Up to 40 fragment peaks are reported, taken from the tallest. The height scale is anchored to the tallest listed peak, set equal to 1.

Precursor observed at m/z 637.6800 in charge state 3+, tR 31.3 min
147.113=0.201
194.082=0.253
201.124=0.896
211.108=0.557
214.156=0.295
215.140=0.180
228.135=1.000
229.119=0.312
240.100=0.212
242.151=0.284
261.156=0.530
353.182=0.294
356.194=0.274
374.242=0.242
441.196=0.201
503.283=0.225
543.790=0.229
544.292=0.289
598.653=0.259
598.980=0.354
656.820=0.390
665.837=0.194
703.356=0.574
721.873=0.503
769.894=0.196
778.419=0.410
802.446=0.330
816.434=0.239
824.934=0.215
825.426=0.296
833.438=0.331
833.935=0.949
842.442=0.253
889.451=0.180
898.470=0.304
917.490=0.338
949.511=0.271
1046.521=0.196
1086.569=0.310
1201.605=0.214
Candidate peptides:
#1 VQQLLQDHFNGKELNK - almost certain, 99%
Modifications: none
Calculated mass: 1910.0010 Da
Precursor error: +9.0 ppm
Explained intensity: 60%
Bonds covered: 11 of 15
Species: Dictyostelium discoideum
Assignments:
147.11	y1
211.11	b2-17
214.16	internal QL-28
228.14	b2
242.15	internal QL
261.16	y2
356.19	b3
374.24	y3
503.28	y4
543.79	y9(2+)
544.29	y9(2+) isotope
656.82	y11-17(2+)
721.87	y12(2+)
769.89	y13-17(2+)
778.42	y13(2+)
802.45	y7
833.44	y14-18(2+)
833.94	y14-17(2+)
842.44	y14(2+)
949.51	y8
1086.57	y9
1201.61	y10

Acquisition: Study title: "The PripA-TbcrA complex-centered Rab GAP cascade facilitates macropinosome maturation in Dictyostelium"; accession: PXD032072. Organism of origin: Dictyostelium discoideum. The digesting enzyme was trypsin. The instrument in this experiment was Q Exactive; ions were fragmented by HCD.